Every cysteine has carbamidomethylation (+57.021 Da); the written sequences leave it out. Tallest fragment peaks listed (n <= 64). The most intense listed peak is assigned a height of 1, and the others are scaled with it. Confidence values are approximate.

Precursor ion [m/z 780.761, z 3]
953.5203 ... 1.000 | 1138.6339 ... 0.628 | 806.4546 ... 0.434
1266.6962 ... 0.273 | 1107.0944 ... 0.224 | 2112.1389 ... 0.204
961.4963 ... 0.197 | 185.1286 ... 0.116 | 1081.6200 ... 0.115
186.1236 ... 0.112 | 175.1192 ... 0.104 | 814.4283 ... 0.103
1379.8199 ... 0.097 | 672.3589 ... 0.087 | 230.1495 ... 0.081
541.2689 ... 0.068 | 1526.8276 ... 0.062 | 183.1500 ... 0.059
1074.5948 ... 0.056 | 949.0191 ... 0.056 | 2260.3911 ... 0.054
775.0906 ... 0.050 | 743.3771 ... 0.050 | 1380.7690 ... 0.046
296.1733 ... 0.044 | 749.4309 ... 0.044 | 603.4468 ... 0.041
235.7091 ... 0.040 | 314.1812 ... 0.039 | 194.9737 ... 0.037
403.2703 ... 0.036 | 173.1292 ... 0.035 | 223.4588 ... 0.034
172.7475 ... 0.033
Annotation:
- y(1), 175.12
- int. LA, 185.13
- int. GK, 186.12
- b(2), 230.15
- int. QGK, 314.18
- b(5)-18, 541.27
- b(6), 672.36
- y(6), 749.43
- prec-17(3+), 775.09
- y(7), 806.45
- b(8), 814.43
- y(17)(2+), 949.02
- y(8), 953.52
- b(9), 961.50
- b(10), 1074.59
- y(9), 1081.62
- y(10), 1138.63
- y(11), 1266.70
- y(13), 1526.83
Proposed peptides: {"KTVDDLAAFLQGKFGGQLLYR": "almost certain"}
Formula: C108H170N28O30
Calculated monoisotopic mass: 2339.2638 Da
Observed mass: 2339.261 Da

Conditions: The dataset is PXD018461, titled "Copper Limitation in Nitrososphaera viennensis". organism=Nitrososphaera viennensis EN76. Sample details: strain: EN76; material: cells; treatment: copper limitation (TETA chelator); time: 13 days; extract: TRIzol protein extract. Proteolysis: trypsin. Mass spectrometer used: Q Exactive Plus. The peak lists were processed by MaxQuant, which moves fragments of known charge to their 1+ m/z.